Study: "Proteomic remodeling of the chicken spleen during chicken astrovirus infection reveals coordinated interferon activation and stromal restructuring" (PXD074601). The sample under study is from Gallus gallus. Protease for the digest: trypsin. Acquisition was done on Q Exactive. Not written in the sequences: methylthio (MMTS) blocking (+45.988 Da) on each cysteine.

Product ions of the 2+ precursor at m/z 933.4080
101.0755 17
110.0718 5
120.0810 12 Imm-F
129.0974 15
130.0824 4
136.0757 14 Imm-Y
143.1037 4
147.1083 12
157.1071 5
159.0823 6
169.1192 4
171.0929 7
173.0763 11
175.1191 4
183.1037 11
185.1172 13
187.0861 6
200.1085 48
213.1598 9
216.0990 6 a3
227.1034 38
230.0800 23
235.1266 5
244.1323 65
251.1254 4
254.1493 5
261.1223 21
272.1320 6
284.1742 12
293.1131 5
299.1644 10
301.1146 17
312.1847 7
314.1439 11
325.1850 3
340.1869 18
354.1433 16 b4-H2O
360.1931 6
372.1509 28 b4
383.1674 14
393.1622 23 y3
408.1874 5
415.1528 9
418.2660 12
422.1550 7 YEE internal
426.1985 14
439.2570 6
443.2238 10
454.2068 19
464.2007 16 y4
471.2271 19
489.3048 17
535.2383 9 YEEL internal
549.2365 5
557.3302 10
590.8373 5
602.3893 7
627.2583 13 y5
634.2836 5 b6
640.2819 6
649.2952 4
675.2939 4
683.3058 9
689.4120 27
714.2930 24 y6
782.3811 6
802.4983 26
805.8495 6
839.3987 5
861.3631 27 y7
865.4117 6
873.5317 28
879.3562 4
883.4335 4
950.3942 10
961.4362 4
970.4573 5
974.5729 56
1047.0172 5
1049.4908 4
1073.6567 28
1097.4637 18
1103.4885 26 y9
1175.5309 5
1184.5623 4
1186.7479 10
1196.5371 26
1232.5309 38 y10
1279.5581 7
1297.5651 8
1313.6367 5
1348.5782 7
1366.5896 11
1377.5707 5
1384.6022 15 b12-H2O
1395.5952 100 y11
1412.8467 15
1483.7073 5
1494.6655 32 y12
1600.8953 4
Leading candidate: GDAQVYEELFSYACPK
Confidence in the match: 98%
Modified residues: only the fixed ones | Error: +0.1 ppm | Intensity explained: 30% | Bonds covered: 9 of 15 | Protein: Eukaryotic translation initiation factor 3 subunit L (EIF3L, Q5F428) | Residues: 404-419 | Species: Gallus gallus | Measured neutral mass: 1864.801 Da | Order not shown by the fragments: G1-Q4, E8-L9, C14-K16